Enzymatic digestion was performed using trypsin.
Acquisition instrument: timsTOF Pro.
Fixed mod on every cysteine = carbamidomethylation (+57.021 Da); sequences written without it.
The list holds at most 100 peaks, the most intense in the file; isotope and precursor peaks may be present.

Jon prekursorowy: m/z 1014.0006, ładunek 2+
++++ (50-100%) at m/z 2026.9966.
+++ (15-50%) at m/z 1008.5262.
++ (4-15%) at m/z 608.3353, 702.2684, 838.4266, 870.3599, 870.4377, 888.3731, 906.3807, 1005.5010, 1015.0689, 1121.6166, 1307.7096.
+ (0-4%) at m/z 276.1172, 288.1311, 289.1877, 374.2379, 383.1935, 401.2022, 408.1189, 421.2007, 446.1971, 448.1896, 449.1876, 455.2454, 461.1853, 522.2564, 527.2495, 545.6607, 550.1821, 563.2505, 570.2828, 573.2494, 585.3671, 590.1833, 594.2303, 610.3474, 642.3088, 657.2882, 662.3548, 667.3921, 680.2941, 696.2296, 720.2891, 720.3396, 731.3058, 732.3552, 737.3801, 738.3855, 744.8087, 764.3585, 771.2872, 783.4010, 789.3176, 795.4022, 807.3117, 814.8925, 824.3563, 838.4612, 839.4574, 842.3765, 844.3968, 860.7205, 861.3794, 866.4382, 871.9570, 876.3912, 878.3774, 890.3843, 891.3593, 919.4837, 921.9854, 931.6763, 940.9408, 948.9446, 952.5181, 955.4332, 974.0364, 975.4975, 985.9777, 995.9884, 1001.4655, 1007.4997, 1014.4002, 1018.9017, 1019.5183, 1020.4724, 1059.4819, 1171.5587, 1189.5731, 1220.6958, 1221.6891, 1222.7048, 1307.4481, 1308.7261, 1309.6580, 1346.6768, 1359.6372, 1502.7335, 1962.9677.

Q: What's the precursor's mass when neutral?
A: The m/z less the proton mass (1.00728), all multiplied by 2, is 2025.987 Da.

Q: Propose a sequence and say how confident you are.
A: EGTIGDM(ox)SVLGITESFQVK [0.99]

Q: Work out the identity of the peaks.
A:
- y3 +QVK, 374.2379
- y5 +SF, 608.3353
- y6 +E, 737.3801
- y7 +T, 838.4266
- y9 +GI, 1008.5262
- y10 +L, 1121.6166
- y11 +V, 1220.6958
- y12 +S, 1307.7096
- y16²⁺, 870.4377
- b4, 401.2022
- b6 +GD, 573.2494
- b7 +M(ox), 720.2891
- b8 +S, 807.3117
- b9 +V, 906.3807
- b12 +LGI, 1189.5731
- b4-H2O, 383.1935
- b7-H2O, 702.2684
- b8-H2O, 789.3176
- b9-H2O, 888.3731
- b10-H2O, 1001.4655
- b12-H2O, 1171.5587
- precursor-NH3²⁺, 1005.5010
- precursor, 2026.9966
- y11 iso1, 1221.6891

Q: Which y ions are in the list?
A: y3, y5, y6, y7, y9, y10, y11, y12 and y16.

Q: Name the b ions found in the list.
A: b4, b6, b7, b8, b9 and b12.

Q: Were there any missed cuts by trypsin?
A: The peptide contains none.

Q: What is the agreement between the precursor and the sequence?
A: The m/z calculates to 1014.0037, so the error is -3.1 ppm.